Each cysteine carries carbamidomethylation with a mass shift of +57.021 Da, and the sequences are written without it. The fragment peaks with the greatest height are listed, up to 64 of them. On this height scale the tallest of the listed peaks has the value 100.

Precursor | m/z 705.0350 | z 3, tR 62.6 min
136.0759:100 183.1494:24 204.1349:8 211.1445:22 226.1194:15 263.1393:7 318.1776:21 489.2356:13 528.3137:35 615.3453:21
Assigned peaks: 204.13 [y2 +GK], 318.18 [y3 +N], 528.31 [y5 +PI], 615.35 [y6 +S], 226.12 [b2-H2O], 183.15 [internal-PI-CO], 211.14 [internal-PI], 489.24 [internal-PIYD], 136.08 [imm(Y)]
Peptide call: DKPIYDELFYTLSPINGK - 60%; alternatively another sequence or form - 40%

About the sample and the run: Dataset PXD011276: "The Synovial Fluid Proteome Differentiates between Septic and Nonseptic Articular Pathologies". The biological source of the sample is Equus caballus. Sample conditions: material: synovial fluid; health: healthy; collection: post mortem, abattoir; extract: ProteoMiner low-abundance protein enrichment, on-bead tryptic digest. Protein digestion was performed with trypsin. MS instrument: Q Exactive.